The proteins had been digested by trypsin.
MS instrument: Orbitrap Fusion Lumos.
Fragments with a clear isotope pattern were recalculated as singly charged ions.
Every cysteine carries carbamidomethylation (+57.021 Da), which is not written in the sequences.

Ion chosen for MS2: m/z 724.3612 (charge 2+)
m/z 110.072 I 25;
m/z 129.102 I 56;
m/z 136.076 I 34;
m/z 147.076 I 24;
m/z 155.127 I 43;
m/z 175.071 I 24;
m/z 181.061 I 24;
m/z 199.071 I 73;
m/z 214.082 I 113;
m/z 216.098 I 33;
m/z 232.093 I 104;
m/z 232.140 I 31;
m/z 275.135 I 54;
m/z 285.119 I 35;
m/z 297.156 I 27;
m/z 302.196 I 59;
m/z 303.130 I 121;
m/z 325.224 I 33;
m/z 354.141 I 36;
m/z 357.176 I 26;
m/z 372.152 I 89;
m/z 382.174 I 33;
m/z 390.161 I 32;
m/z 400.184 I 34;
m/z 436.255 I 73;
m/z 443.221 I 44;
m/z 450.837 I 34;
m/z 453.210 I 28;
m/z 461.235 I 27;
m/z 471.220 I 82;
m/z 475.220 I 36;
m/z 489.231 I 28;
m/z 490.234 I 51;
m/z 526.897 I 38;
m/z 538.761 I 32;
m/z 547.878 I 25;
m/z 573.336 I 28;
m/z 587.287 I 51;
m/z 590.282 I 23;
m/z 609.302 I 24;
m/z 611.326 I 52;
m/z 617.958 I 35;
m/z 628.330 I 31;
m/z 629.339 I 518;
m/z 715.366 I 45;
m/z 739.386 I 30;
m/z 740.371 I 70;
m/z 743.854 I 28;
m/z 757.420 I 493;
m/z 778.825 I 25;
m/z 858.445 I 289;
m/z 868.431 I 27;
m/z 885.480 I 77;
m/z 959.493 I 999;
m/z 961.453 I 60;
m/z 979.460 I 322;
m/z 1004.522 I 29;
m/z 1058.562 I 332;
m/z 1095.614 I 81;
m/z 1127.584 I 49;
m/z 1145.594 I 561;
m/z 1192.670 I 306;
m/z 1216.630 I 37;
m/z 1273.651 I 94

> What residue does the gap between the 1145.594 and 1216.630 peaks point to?
The gap amounts to 71.036; the matching residue is alanine (A) at residue mass 71.037.

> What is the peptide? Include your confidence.
1. SSGASVTTQPTEFK[Label:13C(6)15N(2)], 99%

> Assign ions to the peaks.
155.127,y1
302.196,y2
629.339,y5
858.445,y7
959.493,y8
1058.562,y9
1145.594,y10
1216.630,y11
1273.651,y12
175.071,b2
232.093,b3
303.130,b4
390.161,b5
489.231,b6
590.282,b7
611.326,y5-H2O
739.386,y6-H2O
740.371,y6-NH3
1127.584,y10-H2O
628.330,y12-H2O^2
214.082,b3-H2O
285.119,b4-H2O
372.152,b5-H2O
471.220,b6-H2O
147.076,a2
275.135,a4
461.235,a6
216.098,int(SGA)
475.220,int(PTEF)